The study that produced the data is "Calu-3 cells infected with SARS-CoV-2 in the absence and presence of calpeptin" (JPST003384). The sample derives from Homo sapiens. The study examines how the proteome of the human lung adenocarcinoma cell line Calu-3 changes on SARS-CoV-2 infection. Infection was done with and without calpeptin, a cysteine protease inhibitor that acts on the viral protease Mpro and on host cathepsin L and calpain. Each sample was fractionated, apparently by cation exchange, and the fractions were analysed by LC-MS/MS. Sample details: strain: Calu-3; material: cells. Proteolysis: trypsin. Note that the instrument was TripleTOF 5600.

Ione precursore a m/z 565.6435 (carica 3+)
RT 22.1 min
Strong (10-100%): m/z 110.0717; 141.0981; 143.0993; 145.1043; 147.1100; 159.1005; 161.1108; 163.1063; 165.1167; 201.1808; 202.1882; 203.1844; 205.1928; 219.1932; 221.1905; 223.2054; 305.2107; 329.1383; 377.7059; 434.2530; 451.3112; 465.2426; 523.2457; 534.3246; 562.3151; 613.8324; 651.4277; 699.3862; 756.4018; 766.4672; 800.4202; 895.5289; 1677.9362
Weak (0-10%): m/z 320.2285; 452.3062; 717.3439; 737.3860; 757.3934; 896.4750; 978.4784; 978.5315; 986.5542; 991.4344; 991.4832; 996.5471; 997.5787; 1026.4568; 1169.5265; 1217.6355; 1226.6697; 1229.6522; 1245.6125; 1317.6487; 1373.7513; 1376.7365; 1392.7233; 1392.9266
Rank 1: [iTRAQ8plex]-EQHTEDTVK[iTRAQ8plex]
How sure: 99%
Not ruled out: -
Calculated mass: 1693.9096 Da
Bonds covered: 7 of 8
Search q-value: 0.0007
From protein: Leucine-rich repeat flightless-interacting protein 1 (LRRFIP1, Q32MZ4)
Position in protein: 324-332
Taxon: Homo sapiens
Measured neutral mass: 1693.909 Da
Residues the ladder does not order: T7-V8
Annotated peaks: 110.0717 imm. H; 305.2107 intact tag; 434.2530 b1; 451.3112 y1; 465.2426 b5++; 534.3246 a2; 562.3151 b2; 651.4277 y3; 699.3862 b3; 766.4672 y4; 800.4202 b4; 978.5315 y6-H2O; 996.5471 y6